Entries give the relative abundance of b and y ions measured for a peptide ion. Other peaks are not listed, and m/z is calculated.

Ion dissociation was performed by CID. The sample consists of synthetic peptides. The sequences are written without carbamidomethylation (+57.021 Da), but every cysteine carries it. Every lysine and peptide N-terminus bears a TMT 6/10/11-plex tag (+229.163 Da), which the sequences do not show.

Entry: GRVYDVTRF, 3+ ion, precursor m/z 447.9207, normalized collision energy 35
222.150=80 b2 2+
410.729=999 b5 2+
423.235=80 y3
460.264=80 b6 2+
510.787=120 b7 2+
522.303=400 y4
637.330=120 y5

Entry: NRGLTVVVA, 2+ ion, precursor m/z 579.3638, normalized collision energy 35
189.123=20 y2
386.237=30 b5 2+
435.772=200 b6 2+
485.306=699 b7 2+
500.314=10 b2
534.840=999 b8 2+
557.336=50 b3
771.467=10 b5
870.536=70 b6
969.604=130 b7

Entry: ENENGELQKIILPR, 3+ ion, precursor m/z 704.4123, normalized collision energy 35
272.172=140 y2
359.213=160 b1
385.256=180 y3
473.256=120 b2
484.845=100 y6 2+
498.340=160 y4
548.874=120 y7 2+
602.298=300 b3
605.416=999 y8 2+
611.424=220 y5
669.937=100 y9 2+
716.341=120 b4
750.907=659 b9 2+
755.469=440 y11 2+
773.363=80 b5
807.449=899 b10 2+
819.991=40 y12 2+
863.991=979 b11 2+
877.012=480 y13 2+
902.405=480 b6
920.533=360 b12 2+
968.682=280 y6
1015.489=60 b7
1096.740=40 y7
1143.548=20 b8
1209.824=20 y8

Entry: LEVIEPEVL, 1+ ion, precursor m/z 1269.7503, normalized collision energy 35
472.297=170 b2
571.365=220 b3
684.449=290 b4
813.492=999 b5
910.545=30 b6
1039.587=190 b7
1138.656=400 b8

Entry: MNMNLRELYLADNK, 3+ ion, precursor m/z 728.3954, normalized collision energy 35
361.211=30 b1
376.276=80 y1
475.254=30 b2
476.769=10 y6 2+
490.319=430 y2
495.265=60 b6 2+
559.786=40 b7 2+
597.832=10 y8 2+
605.346=120 y3
606.294=50 b3
616.328=70 b8 2+
675.883=50 y9 2+
676.383=180 y4
697.860=190 b9 2+
720.337=100 b4
754.402=100 b10 2+
789.467=190 y5
833.421=60 b5
847.434=999 b12 2+
854.966=90 y12 2+
904.455=100 b13 2+
911.988=150 y13 2+
952.530=60 y6
989.522=10 b6
1065.614=40 y7
1194.657=20 y8
1394.712=10 b9

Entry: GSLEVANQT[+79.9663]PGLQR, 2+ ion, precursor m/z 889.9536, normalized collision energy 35
303.178=20 y2
374.224=10 b2
416.262=30 y3
473.283=10 y4
487.308=20 b3
570.336=999 y5
616.350=80 b4
715.419=80 b5
786.456=60 b6
879.408=30 y7
900.499=40 b7
993.451=20 y8
1028.557=40 b8
1064.488=40 y9
1163.557=30 y10
1209.571=30 b9
1292.599=20 y11
1363.646=20 b11
1476.730=20 b12
1604.788=20 b13

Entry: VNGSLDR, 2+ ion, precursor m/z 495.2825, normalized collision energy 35
175.119=400 y1
274.145=10 y5 2+
290.146=20 y2
329.239=110 b1
403.230=10 y3
443.282=80 b2
500.303=30 b3
547.283=60 y5
587.335=170 b4
661.326=200 y6
700.419=180 b5
815.446=999 b6

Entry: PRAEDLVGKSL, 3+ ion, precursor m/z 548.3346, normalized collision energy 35
219.134=30 y2
242.166=20 b2 2+
342.206=100 b4 2+
366.744=40 y5 2+
399.719=999 b5 2+
456.261=350 b6 2+
480.800=30 y7 2+
483.324=30 b2
505.795=490 b7 2+
534.306=290 b8 2+
576.392=50 y3
633.413=569 y4
658.890=30 y10 2+
683.404=30 b4
712.935=160 b9 2+
732.482=150 y5
798.431=80 b5
845.566=430 y6
911.515=90 b6
960.593=30 y7
1010.583=20 b7
1067.605=10 b8

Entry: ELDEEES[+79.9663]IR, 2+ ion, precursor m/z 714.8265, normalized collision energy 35
288.203=350 y2
357.147=290 y5 2+
359.213=270 b1
421.668=60 y6 2+
455.201=80 y3
472.297=140 b2
479.182=60 y7 2+
535.724=70 y8 2+
584.244=160 y4
587.324=999 b3
716.366=30 b4
842.329=210 y6
845.409=310 b5
957.356=70 y7
974.452=190 b6
1070.440=100 y8
1141.450=10 b7
1254.534=80 b8

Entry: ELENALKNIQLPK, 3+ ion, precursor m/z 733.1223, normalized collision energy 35
359.213=155 b1
376.276=183 y1
472.297=155 b2
473.328=985 y2
586.413=197 y3
601.339=155 b3
628.884=506 b7 2+
649.932=113 y7 2+
685.906=999 b8 2+
706.474=84 y8 2+
714.471=253 y4
715.382=169 b4
741.992=267 y9 2+
786.419=169 b5
799.014=197 y10 2+
806.477=703 b10 2+
827.555=127 y5
863.019=886 b11 2+
899.504=141 b6
911.546=56 b12 2+
920.077=295 y12 2+
941.598=155 y6
1256.761=28 b7
1298.856=28 y7
1611.947=14 b10
1725.031=28 b11
1726.063=14 y11

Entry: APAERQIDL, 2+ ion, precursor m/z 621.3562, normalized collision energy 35
247.129=10 y2
301.207=200 b1
377.724=80 b5 2+
441.753=50 b6 2+
469.297=50 b3
471.256=10 y8 2+
498.295=130 b7 2+
555.809=999 b8 2+
598.340=150 b4
644.373=80 y5
754.441=30 b5
941.505=340 y8

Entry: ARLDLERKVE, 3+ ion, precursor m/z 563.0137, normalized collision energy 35
229.158=12 b2 2+
247.129=12 y2
285.700=24 b3 2+
343.213=171 b4 2+
380.748=134 y4 2+
399.755=24 b5 2+
445.269=37 y5 2+
457.308=61 b2
464.277=61 b6 2+
501.811=999 y6 2+
542.327=573 b7 2+
570.393=24 b3
604.387=61 y3
615.866=49 y8 2+
685.419=585 b4
693.917=24 y9 2+
720.956=24 b8 2+
760.488=24 y4
770.490=12 b9 2+
927.546=37 b6
1002.615=24 y6

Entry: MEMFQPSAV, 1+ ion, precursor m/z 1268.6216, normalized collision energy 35
490.253=100 b2
621.294=140 b3
768.362=240 b4
896.421=999 b5
993.474=30 b6
1080.506=90 b7
1151.543=180 b8

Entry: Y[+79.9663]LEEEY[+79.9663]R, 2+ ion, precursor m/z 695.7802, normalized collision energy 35
338.621=90 y4 2+
418.149=879 y2
473.200=190 b1
547.191=280 y3
586.284=170 b2
676.234=140 y4
715.327=410 b3
805.276=10 y5
844.369=470 b4
918.360=180 y6
973.412=999 b5
1216.441=180 b6